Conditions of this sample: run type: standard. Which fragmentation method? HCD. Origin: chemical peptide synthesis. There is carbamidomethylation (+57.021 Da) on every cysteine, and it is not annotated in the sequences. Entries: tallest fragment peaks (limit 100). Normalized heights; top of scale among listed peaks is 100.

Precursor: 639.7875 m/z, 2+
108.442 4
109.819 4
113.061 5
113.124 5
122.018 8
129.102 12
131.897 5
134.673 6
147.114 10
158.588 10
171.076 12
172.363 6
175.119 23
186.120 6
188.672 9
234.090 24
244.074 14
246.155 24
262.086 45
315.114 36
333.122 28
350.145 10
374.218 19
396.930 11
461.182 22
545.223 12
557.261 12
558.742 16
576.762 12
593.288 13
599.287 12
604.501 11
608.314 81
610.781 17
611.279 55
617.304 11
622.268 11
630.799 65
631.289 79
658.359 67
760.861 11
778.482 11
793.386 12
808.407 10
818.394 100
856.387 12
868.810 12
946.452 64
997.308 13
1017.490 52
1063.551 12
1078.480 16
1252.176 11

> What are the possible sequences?
CTAQCGGGIQAR
Estimated confidence: very high, 99%
Runners-up: nothing close

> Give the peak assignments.
y1 at 175.119; a2 at 234.090; b2-H2O at 244.074; y2 at 246.155; b2 at 262.086; b3-H2O at 315.114; b3 at 333.122; y3 at 374.218; b4 at 461.182; y7 at 658.359; y8 at 818.394; y9 at 946.452; y10 at 1017.490

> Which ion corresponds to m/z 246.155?
m/z 246.155 is y2: the last 2 residues (AR), charge 1+.